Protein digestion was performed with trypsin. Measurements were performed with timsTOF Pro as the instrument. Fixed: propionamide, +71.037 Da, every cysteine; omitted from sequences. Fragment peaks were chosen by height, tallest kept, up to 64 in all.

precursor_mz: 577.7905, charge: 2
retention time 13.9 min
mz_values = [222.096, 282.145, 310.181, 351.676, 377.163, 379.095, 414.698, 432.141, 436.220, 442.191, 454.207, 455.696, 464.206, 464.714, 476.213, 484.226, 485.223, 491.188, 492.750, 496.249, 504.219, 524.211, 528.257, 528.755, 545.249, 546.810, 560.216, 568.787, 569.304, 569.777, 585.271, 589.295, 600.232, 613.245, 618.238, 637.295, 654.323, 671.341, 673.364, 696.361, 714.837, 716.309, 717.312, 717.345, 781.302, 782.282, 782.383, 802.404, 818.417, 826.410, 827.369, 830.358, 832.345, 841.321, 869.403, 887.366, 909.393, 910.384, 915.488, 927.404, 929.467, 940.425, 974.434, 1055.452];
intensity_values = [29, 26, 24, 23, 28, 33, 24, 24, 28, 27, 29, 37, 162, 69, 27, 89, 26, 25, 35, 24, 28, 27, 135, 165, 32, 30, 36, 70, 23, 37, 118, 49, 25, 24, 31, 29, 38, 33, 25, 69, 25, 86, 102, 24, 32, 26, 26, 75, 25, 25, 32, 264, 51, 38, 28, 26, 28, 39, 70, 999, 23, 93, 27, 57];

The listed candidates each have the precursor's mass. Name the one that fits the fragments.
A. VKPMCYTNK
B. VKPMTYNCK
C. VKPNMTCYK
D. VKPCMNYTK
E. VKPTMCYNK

C = VKPNMTCYK. The b and y ion matches total 4 for A, 4 for B, 8 for C, 5 for D and 4 for E.

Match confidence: firm, 99%
Peak labels:
  310.181 y(2)
  484.226 y(3)
  585.271 y(4)
  716.309 y(5)
  830.358 y(6)
  927.404 y(7)
  464.206 y(7)^2+
  528.257 y(8)^2+
  909.393 y(7)-18
  910.384 y(7)-17
  455.696 y(7)-17^2+
  654.323 b(6)-17
  414.698 b(7)-17^2+
  568.787 precursor-18^2+
  618.238 int. PNMTC
  781.302 int. PNMTCY
  528.755 y(8)^2+ M+1